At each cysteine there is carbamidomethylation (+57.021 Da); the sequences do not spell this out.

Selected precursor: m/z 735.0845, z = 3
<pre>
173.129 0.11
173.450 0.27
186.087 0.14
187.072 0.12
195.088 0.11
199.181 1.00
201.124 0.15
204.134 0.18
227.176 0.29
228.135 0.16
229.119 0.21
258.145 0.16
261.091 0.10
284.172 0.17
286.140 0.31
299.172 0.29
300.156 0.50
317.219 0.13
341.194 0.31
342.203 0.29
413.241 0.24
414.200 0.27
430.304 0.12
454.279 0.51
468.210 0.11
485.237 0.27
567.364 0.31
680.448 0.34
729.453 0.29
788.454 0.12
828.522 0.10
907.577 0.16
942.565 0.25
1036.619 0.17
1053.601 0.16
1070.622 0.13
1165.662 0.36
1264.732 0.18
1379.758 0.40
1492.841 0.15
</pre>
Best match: IIDALNALDVEENILILGHK
Assignment confidence: very high, 99%
Elemental formula: C99H167N25O31 | Calculated monoisotopic mass: 2202.2260 Da | Precursor mass error: +2.6 ppm | Bonds covered: 14 of 19 | Neutral mass: 2202.232 Da | Stretches of unproven order: L5-A7, N13-I14, H19-K20
Interpreted peaks: internal NA = 186.087; internal DA = 187.072; internal GH = 195.088; a2 = 199.181; internal ID-CO = 201.124; b2 = 227.176; internal LN = 228.135; internal ID = 229.119; y2 = 284.172; internal ALN = 299.172; internal IDA = 300.156; y3 = 341.194; b3 = 342.203; b4 = 413.241; internal DALN = 414.200; y4 = 454.279; y5 = 567.364; y6 = 680.448; y8 = 907.577; y9 = 1036.619; y10 = 1165.662; y11 = 1264.732; y12 = 1379.758; y13 = 1492.841

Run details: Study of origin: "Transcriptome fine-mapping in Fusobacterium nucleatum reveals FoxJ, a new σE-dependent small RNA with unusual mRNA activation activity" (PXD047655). This one is from Fusobacterium nucleatum subsp. nucleatum ATCC 23726. The sample: strain: ATCC 23726; material: cells; genome: NZ_CP028109.1. Digestion was done with trypsin. Mass spectrometer: Orbitrap Fusion. Fragmentation method: HCD.